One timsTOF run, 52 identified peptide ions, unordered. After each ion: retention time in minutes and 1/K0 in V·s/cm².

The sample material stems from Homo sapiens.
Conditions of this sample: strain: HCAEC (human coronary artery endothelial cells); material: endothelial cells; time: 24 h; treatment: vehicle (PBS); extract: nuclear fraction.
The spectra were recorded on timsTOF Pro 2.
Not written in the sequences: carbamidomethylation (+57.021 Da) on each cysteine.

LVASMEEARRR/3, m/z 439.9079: 9.0 min, 1/K0 0.741
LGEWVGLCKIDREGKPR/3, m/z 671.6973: 22.3 min, 1/K0 0.919
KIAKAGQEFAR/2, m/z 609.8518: 12.2 min, 1/K0 0.910
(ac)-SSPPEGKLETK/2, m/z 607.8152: 11.6 min, 1/K0 0.921
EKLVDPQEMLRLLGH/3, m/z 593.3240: 44.1 min, 1/K0 0.870
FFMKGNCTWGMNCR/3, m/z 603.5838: 25.8 min, 1/K0 0.814
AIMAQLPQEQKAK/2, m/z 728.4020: 15.9 min, 1/K0 1.019
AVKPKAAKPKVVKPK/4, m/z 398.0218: 7.5 min, 1/K0 0.792
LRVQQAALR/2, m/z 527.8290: 11.4 min, 1/K0 0.884
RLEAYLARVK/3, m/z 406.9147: 15.4 min, 1/K0 0.739
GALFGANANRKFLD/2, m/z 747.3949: 26.9 min, 1/K0 1.061
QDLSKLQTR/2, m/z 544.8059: 9.9 min, 1/K0 0.924
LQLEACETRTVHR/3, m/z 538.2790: 12.2 min, 1/K0 0.799
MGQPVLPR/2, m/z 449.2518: 16.9 min, 1/K0 0.774
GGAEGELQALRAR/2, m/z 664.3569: 16.8 min, 1/K0 0.987
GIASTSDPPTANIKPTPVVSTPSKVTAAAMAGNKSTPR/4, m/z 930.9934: 28.1 min, 1/K0 1.156
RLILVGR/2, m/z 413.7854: 15.5 min, 1/K0 0.795
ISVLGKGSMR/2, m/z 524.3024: 13.5 min, 1/K0 0.886
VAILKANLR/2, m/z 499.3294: 17.3 min, 1/K0 0.868
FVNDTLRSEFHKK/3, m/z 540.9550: 13.4 min, 1/K0 0.829
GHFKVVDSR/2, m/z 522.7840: 8.1 min, 1/K0 0.873
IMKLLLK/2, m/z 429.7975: 21.9 min, 1/K0 0.791
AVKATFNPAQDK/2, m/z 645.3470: 11.0 min, 1/K0 0.950
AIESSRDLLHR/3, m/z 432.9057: 11.9 min, 1/K0 0.739
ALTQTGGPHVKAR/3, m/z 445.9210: 8.1 min, 1/K0 0.784
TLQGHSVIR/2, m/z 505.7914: 8.9 min, 1/K0 0.860
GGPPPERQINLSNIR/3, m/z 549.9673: 20.1 min, 1/K0 0.796
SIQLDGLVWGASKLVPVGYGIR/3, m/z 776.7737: 50.8 min, 1/K0 1.058
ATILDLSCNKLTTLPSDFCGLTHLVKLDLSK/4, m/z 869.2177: 51.1 min, 1/K0 1.068
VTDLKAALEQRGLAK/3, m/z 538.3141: 22.2 min, 1/K0 0.822
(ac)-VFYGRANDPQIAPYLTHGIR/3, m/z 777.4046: 34.5 min, 1/K0 0.933
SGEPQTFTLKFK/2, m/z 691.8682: 25.1 min, 1/K0 0.988
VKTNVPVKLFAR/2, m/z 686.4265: 20.3 min, 1/K0 1.022
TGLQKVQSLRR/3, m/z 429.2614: 9.3 min, 1/K0 0.747
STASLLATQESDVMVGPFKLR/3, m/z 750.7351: 44.1 min, 1/K0 0.990
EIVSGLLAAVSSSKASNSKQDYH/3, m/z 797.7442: 33.0 min, 1/K0 1.003
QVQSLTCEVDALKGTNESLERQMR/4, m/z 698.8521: 32.8 min, 1/K0 0.926
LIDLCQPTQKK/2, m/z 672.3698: 15.9 min, 1/K0 0.969
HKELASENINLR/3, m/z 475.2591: 12.2 min, 1/K0 0.800
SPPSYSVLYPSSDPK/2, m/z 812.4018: 26.8 min, 1/K0 1.046
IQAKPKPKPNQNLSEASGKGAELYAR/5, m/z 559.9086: 12.1 min, 1/K0 0.893
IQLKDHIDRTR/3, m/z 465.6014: 9.1 min, 1/K0 0.771
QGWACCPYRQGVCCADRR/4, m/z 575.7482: 14.3 min, 1/K0 0.816
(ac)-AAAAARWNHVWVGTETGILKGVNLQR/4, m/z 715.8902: 44.0 min, 1/K0 0.975
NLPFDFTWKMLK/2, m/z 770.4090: 47.3 min, 1/K0 1.066
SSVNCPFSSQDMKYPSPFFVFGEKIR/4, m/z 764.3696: 45.4 min, 1/K0 0.993
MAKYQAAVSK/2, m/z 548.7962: 8.4 min, 1/K0 0.880
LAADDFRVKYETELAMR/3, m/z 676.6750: 31.5 min, 1/K0 0.916
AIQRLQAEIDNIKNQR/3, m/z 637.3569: 21.5 min, 1/K0 0.889
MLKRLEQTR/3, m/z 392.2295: 8.2 min, 1/K0 0.749
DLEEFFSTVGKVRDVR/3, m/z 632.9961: 41.8 min, 1/K0 0.888
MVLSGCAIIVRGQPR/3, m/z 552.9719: 26.3 min, 1/K0 0.857